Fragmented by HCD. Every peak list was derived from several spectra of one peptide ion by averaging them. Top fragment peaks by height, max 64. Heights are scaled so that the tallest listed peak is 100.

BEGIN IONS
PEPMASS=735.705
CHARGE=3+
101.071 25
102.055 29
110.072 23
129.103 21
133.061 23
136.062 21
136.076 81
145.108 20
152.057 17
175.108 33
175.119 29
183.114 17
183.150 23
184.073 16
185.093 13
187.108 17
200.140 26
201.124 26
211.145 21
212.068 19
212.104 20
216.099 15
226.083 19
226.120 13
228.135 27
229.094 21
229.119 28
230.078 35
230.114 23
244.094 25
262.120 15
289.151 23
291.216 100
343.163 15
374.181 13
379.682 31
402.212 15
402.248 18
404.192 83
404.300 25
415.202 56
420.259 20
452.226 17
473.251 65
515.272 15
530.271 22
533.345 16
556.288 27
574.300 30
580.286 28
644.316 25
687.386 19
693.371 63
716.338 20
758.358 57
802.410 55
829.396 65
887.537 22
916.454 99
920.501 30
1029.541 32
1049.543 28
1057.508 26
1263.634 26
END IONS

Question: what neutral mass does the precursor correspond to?
Subtract 1.00728 from the m/z and multiply the result by 3: 2204.093 Da.

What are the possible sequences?
[iTRAQ4plex]-EQAGNNAIDVENILQNYR (prob. 0.99)

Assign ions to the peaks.
  175.119 y1
  452.226 y3
  580.286 y4
  693.371 y5
  920.501 y7
  1049.543 y8
  1263.634 y10
  402.212 b2
  473.251 b3
  530.271 b4
  644.316 b5
  758.358 b6
  829.396 b7
  1057.508 b9
  343.163 int VEN
  101.071 Imm-Q
  102.055 Imm-E
  136.076 Imm-Y
  145.108 intact tag